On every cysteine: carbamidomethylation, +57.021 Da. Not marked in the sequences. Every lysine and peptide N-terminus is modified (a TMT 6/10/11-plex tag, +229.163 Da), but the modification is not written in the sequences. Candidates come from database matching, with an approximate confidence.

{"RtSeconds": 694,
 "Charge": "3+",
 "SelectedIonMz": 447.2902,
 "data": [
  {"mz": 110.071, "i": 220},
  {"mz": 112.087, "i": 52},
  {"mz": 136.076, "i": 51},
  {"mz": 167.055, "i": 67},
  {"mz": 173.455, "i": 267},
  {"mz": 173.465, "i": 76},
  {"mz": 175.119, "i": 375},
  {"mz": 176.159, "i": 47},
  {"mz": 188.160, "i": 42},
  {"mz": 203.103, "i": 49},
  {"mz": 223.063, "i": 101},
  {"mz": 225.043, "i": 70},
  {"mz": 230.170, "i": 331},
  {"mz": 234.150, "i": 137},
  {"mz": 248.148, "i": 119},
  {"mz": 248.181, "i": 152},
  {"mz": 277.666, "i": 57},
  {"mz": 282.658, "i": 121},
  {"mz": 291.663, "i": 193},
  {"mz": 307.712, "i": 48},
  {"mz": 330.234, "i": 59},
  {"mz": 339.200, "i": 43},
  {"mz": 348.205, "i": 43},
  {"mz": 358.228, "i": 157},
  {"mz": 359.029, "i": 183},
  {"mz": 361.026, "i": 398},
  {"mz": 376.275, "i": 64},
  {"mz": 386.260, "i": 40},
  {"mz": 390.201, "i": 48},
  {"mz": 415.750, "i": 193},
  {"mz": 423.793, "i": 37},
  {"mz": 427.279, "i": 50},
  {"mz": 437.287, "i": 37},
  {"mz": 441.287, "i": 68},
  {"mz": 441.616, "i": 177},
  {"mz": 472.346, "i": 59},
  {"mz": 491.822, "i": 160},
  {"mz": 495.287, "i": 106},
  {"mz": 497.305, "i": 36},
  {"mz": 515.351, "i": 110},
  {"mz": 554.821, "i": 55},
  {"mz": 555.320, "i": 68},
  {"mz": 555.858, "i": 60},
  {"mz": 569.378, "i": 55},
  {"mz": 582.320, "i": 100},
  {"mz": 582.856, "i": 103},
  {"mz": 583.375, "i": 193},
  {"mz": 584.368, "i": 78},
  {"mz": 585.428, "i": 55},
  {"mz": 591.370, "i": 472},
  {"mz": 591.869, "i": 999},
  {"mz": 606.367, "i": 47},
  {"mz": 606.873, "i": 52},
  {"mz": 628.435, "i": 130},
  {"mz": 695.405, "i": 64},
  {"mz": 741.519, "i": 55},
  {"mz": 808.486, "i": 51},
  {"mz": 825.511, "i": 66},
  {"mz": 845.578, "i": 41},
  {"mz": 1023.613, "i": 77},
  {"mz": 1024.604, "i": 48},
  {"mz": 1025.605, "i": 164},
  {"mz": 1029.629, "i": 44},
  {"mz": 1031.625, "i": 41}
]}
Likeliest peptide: QHSLLKR - very strong
PTMs: only the fixed ones; Elemental formula: C54[13C]8H108N16[15N]2O14; Calculated monoisotopic mass: 1338.8501 Da; Error: -1.0 ppm; Protein: Small ribosomal subunit protein uS19 (RPS15, P62841); Measured neutral mass: 1338.849 Da
Fragment annotation:
mz,ion
110.07,imm. H
112.09,imm. R-NH3
175.12,y(1)
230.17,intact tag
248.15,b(2)^2
282.66,b(3)-H2O^2
291.66,b(3)^2
330.23,a(1)
339.20,b(4)-H2O^2
348.21,b(4)^2
358.23,b(1)
441.29,precursor-H2O^3
441.62,precursor-NH3^3
491.82,y(6)^2
495.29,b(2)
515.35,y(2)-NH3
582.32,b(3)
583.38,b(6)^2
628.44,y(3)-NH3
695.41,b(4)
741.52,y(4)-NH3
808.49,b(5)
845.58,y(5)

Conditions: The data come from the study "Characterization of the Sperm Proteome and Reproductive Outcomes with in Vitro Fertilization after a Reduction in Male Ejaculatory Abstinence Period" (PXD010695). The sample derives from Homo sapiens. The sample: material: sperm from semen; clinical group: normal. Digestion of the proteins employed trypsin. MS/MS on Orbitrap Fusion, fragmentation by HCD.